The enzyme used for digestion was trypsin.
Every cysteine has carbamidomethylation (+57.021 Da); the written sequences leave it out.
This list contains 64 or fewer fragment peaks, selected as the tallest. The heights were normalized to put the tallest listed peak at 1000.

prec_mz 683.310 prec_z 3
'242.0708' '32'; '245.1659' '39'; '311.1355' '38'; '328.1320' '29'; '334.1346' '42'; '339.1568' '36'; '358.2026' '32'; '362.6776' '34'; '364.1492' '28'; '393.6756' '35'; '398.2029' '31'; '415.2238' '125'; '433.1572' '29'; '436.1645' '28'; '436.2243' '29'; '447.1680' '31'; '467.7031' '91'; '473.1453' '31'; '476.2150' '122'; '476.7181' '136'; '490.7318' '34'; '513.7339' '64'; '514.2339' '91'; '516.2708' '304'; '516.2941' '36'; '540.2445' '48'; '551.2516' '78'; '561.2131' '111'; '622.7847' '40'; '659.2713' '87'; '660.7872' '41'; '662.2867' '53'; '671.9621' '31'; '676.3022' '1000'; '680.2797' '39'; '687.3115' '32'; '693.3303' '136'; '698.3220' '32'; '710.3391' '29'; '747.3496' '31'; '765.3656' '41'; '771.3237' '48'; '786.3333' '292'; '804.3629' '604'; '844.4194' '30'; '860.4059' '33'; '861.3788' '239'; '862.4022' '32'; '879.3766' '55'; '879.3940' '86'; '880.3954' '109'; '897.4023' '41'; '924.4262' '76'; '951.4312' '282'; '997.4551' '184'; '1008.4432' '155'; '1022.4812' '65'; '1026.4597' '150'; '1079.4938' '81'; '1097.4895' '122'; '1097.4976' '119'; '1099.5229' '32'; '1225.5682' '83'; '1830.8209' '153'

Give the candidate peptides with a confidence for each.
EAQGGHLADFAFQCTGNPK - 99%

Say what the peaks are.
b3-H2O 311.1355; y3 358.2026; y7-H2O++ 393.6756; y4-NH3 398.2029; y4 415.2238; internal FQC 436.1645; y8-NH3++ 467.7031; y8++ 476.2150; y8++ 13C 476.7181; b10++ 513.7339; y5 516.2708; b11-H2O++ 540.2445; b12++ 622.7847; y6-NH3 659.2713; y6 676.3022; b7 693.3303; b8-NH3 747.3496; y7 804.3629; y16++ 860.4059; b9-H2O 861.3788; b9 879.3940; y17++ 924.4262; y8 951.4312; b10-H2O 1008.4432; y9 1022.4812; b10 1026.4597; b11-H2O 1079.4938; b11 1097.4976; y17-NH3 1830.8209

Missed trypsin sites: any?
Missed cleavages: none.

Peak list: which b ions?
b7, b9, b10, b11 and b12.

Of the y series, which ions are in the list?
y3, y4, y5, y6, y7, y8, y9, y16 and y17.